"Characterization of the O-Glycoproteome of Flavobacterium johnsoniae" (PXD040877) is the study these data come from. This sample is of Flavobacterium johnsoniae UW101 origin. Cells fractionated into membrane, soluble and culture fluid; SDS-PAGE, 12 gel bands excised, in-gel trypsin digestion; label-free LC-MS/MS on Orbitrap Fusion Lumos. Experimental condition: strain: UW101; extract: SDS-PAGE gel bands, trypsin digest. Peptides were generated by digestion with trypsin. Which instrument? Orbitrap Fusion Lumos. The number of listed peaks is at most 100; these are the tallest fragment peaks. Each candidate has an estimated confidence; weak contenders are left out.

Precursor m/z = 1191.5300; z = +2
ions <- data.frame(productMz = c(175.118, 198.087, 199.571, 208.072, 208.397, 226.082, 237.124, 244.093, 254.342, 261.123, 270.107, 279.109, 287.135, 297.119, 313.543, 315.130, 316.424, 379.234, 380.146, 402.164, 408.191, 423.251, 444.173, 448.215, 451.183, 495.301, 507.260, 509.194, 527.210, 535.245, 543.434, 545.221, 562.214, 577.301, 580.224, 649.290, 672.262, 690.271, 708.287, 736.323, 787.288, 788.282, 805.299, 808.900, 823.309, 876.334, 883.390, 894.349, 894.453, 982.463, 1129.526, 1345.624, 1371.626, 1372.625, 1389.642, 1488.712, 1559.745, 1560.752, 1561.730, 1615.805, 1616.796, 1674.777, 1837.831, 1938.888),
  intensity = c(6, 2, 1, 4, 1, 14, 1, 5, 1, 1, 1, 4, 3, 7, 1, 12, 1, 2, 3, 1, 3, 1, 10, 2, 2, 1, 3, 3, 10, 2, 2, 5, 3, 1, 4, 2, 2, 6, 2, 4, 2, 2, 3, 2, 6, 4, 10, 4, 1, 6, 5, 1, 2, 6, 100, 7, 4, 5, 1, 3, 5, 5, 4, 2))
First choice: [+42.0106]-NSAETYDAVPYFVFSNSTGDR (prob. 90%)
Mods: acetylation on the N-terminus
Chemical formula: C105H148N26O38
Precursor mass error: +0.3 ppm
Annotated peaks:
175.118,y1
448.215,y4
535.245,y5
649.290,y6
736.323,y7
883.390,y8
982.463,y9
1129.526,y10
1389.642,y12
1488.712,y13
1559.745,y14
1674.777,y15
1837.831,y16
1938.888,y17
244.093,b2
315.130,b3
444.173,b4
545.221,b5
708.287,b6
823.309,b7
894.349,b8
1371.626,y12-18
1372.625,y12-17
226.082,b2-18
297.119,b3-18
527.210,b5-18
690.271,b6-18
805.299,b7-18
876.334,b8-18
287.135,a3
261.123,int(PY)
380.146,int(TYD)
408.191,int(PYF)
451.183,int(TYDA)
507.260,int(VPYF)
1560.752,y14 isotope